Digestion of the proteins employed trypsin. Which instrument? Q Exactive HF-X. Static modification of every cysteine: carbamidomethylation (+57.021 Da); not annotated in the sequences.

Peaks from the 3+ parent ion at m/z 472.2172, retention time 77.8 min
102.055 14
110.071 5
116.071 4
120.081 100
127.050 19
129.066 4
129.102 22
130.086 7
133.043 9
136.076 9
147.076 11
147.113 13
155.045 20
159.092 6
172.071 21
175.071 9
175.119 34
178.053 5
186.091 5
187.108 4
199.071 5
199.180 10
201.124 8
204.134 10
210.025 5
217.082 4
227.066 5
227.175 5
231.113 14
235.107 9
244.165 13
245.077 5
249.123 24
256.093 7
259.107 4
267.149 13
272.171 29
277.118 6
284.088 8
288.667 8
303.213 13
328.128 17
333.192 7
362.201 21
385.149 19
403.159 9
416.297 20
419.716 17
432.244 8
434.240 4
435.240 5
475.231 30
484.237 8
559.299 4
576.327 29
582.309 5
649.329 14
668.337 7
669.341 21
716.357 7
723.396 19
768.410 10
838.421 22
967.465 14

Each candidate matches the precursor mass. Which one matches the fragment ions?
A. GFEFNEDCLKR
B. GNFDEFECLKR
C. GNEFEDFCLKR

Choose C, GNEFEDFCLKR.

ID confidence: almost certain, 99%
Assigned peaks: imm E at 102.055, imm F at 120.081, imm C(cam) at 133.043, b2-NH3 at 155.045, b2 at 172.071, y1 at 175.119, int ED-CO at 217.082, int ED-H2O at 227.066, int ED at 245.077, int EF-CO at 249.123, int EF-H2O at 259.107, int EF at 277.118, b3-NH3 at 284.088, y4^2+ at 288.667, y2 at 303.213, y5^2+ at 362.201, y3 at 416.297, y6^2+ at 419.716, y7-H2O^2+ at 475.231, y7^2+ at 484.237, y4-NH3 at 559.299, y4 at 576.327, y5 at 723.396, y6 at 838.421, y7 at 967.465